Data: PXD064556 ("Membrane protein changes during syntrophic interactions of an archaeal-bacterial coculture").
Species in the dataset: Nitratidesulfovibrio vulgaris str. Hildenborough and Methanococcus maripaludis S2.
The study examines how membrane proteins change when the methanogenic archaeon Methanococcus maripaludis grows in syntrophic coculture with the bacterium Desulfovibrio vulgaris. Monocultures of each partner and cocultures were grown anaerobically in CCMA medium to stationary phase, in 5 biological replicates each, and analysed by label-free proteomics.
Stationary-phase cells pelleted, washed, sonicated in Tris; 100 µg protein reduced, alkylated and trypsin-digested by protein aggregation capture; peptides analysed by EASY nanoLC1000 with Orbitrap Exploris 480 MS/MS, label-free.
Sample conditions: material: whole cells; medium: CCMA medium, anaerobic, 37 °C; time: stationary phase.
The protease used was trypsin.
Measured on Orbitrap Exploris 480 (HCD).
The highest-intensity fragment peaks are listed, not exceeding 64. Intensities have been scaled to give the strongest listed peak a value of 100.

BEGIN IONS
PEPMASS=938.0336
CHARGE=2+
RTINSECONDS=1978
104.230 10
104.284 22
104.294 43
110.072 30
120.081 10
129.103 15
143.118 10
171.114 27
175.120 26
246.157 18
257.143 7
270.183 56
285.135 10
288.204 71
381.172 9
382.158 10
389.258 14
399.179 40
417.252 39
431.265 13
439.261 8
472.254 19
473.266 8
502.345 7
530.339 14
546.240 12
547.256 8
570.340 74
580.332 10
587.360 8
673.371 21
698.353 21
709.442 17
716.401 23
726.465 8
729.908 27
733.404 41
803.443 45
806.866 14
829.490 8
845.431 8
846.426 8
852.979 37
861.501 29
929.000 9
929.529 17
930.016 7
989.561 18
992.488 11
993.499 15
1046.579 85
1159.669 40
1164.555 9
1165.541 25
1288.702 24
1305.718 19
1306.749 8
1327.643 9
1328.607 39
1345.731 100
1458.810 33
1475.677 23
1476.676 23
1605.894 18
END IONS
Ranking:
* AVVFLGELGQKYPNLAR - confident
Modified residues: none; Molecular formula: C87H139N23O23; Mass error: +6.0 ppm; Matched intensity: 60%; Bonds covered: 13 of 16; Source protein: Oxidoreductase, FAD/iron-sulfur cluster-binding domain protein (DVU_3071, Q726N5); Observed mass: 1874.053 Da
Fragment matches: Imm-F = 120.081; a2 = 143.118; b2 = 171.114; y1 = 175.120; y2 = 246.157; b3 = 270.183; a4 = 389.258; b4 = 417.252; a5 = 502.345; b5 = 530.339; y5 = 570.340; y10++ = 580.332; b6 = 587.360; y12++ = 673.371; b7 = 716.401; y13++ = 729.908; y6 = 733.404; y14++ = 803.443; b8 = 829.490; y15++ = 852.979; y7 = 861.501; precursor-NH3++ = 929.529; y8 = 989.561; y9 = 1046.579; y10 = 1159.669; y11 = 1288.702; b12 = 1305.718; y12 = 1345.731; y13 = 1458.810; y14 = 1605.894
Likely co-fragmented peptide: FNHFYGDFFPEPEAR [z=2] - b3 = 399.179; y4 = 472.254; y6 = 698.353; y8 = 992.488